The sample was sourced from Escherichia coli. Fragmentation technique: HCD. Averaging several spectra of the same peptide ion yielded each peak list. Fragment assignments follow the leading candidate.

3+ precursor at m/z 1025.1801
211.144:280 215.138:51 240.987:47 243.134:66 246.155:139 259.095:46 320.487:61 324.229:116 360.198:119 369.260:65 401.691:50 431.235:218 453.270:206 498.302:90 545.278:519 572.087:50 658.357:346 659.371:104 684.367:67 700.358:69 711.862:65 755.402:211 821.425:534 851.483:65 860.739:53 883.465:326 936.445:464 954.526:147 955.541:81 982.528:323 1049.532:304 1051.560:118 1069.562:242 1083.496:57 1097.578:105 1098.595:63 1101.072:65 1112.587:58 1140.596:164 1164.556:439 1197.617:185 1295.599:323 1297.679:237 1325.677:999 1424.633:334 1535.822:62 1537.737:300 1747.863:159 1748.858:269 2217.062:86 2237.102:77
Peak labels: [(211.14, "internal PI"), (215.14, "internal LE-CO"), (243.13, "internal LE"), (246.16, "y2"), (259.10, "internal EE"), (324.23, "internal PIL"), (360.20, "y3"), (369.26, "b3"), (431.24, "y4"), (453.27, "internal Q[Deamidated]PIL"), (498.30, "b4"), (545.28, "y5"), (658.36, "y6"), (659.37, "y6 13C"), (684.37, "b6"), (755.40, "b7"), (821.43, "y7"), (883.47, "b8"), (936.45, "y8"), (954.53, "a9"), (955.54, "a9 13C"), (982.53, "b9"), (1049.53, "y9"), (1051.56, "b10-H2O"), (1069.56, "b10"), (1140.60, "b11"), (1164.56, "y10"), (1197.62, "b12"), (1295.60, "y11"), (1424.63, "y12"), (1537.74, "y13"), (1747.86, "y15"), (1748.86, "y15 13C")]
Peptide candidates:
* RLVEEGAQVSAGQ[Deamidated]PILEMDLDYLNANAR, very high
PTMs: deamidation on Q13
Chemical formula: C131H213N37O46S
Calculated mass: 3072.5186 Da
Explained intensity: 76%
Protein match: PTS system N-acetylglucosamine-specific EIICBA component (nagE, P09323)
Position in protein: 584-611
Stretches of unproven order: R1-V3, E5-G6, P14-I15, A27-R28